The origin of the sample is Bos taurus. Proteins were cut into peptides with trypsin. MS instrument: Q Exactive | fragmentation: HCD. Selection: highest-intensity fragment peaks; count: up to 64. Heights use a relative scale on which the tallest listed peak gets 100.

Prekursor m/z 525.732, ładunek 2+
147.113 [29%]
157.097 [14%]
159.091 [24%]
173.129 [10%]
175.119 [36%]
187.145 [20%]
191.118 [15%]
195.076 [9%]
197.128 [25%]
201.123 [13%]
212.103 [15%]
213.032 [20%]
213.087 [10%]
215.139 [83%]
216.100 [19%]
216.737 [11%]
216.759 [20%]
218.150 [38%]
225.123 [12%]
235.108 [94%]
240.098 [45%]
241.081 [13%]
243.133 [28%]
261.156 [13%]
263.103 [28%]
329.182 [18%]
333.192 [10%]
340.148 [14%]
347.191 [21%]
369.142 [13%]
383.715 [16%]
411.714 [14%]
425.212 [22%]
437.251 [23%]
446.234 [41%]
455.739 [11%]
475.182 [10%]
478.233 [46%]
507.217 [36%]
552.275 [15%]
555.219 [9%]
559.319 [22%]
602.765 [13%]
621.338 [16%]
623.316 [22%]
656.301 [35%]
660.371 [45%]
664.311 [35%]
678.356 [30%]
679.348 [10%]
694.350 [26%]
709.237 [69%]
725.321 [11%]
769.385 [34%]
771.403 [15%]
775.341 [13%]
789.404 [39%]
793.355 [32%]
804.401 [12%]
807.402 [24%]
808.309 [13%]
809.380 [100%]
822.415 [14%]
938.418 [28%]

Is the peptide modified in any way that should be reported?
No.

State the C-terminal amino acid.
K, that is, lysine.

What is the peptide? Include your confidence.
* EQEWMEAK, 99%

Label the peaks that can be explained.
147.11  y1+
218.15  y2+
347.19  y3+
478.23  y4+
664.31  y5+
793.36  y6+
201.12  y2-NH3+
329.18  y3-H2O+
775.34  y6-H2O+
240.10  b2-H2O+
241.08  b2-NH3+
369.14  b3-H2O+
555.22  b4-H2O+
159.09  imm W
Probably mixed in: LEDAADVYR (2+), giving y1+ 175.12, b2+ 243.13, y3+ 437.25, y4+ 552.28, y5+ 623.32, y6+ 694.35, y7+ 809.38, y8+ 938.42